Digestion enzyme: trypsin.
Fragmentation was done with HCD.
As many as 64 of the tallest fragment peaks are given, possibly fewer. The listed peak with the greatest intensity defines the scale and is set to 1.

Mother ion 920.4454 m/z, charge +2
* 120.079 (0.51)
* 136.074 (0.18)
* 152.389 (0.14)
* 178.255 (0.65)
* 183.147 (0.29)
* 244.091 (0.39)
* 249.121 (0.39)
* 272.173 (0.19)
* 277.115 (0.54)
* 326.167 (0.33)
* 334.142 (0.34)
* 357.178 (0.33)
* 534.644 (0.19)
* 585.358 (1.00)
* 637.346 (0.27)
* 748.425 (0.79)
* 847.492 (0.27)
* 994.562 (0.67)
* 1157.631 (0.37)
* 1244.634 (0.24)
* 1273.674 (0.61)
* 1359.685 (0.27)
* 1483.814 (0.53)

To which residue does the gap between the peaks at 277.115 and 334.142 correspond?
Between the peaks lies a gap of 57.027, matching glycine (G), for which the residue mass is 57.021.

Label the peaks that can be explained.
y(5) 585.358
y(6) +Y 748.425
y(7) +V 847.492
y(8) +F 994.562
y(9) +Y 1157.631
y(10) +S 1244.634
y(11) +D 1359.685
b(2) +FE 277.115
b(3) +G 334.142
a(2) 249.121
Imm-F 120.079
Imm-Y 136.074

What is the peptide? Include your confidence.
FEGFDSYFVYPDLIK
Assignment confidence: 99%

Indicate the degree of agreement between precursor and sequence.
-0.2 ppm, based on a calculated m/z of 920.4456.

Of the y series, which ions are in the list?
y5, y6, y7, y8, y9, y10 and y11.